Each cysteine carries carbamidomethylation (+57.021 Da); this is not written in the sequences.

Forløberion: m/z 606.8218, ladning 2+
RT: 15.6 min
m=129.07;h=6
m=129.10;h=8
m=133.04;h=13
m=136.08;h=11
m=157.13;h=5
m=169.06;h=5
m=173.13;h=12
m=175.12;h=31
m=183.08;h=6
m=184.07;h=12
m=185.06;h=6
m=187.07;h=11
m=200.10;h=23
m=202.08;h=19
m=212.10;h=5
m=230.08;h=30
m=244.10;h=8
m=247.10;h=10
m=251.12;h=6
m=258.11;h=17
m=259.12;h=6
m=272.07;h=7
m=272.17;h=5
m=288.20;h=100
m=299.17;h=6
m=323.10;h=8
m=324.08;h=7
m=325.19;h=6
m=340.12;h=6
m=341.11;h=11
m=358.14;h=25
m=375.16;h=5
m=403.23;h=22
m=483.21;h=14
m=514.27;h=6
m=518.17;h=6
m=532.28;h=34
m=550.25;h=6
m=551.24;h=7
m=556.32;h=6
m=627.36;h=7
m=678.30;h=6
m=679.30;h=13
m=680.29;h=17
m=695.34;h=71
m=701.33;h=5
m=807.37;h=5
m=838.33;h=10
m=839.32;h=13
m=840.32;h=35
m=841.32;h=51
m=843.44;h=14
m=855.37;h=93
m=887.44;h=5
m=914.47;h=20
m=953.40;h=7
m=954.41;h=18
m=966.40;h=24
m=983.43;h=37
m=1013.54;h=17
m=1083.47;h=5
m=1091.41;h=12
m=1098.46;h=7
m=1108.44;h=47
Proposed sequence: AQVASEAGAGVPR (good)
PTMs: none
Chemical formula: C50H85N17O18
Calculated monoisotopic mass: 1211.6258 Da
Mass error: +2.6 ppm
Intensity explained: 11%
Bonds covered: 6 of 12
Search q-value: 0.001
Protein's organism: Mus musculus
Measured neutral mass: 1211.629 Da
Stretches of unproven order: A1-Q2, A4-E6, G8-V11
Peak annotations: y1 = 175.12, b2 = 200.10, y10 = 914.47, y11 = 1013.54, y7 = 627.36, y6 = 556.32, b3 = 299.17, b2-NH3 = 183.08, y2 = 272.17

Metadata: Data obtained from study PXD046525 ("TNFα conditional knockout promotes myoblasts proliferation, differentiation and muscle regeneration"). Origin (species): Mus musculus. The study asks how loss of TNFα in muscle affects myoblast differentiation and which proteins in the TNFα pathway change. Primary myoblasts from floxed control and TNFα conditional knockout mice were differentiated for 2 days, and their nuclear and cytoplasmic proteins were profiled separately. Proteins were proteolysed with trypsin. Note that the data were acquired on Orbitrap Exploris 480 with HCD fragmentation.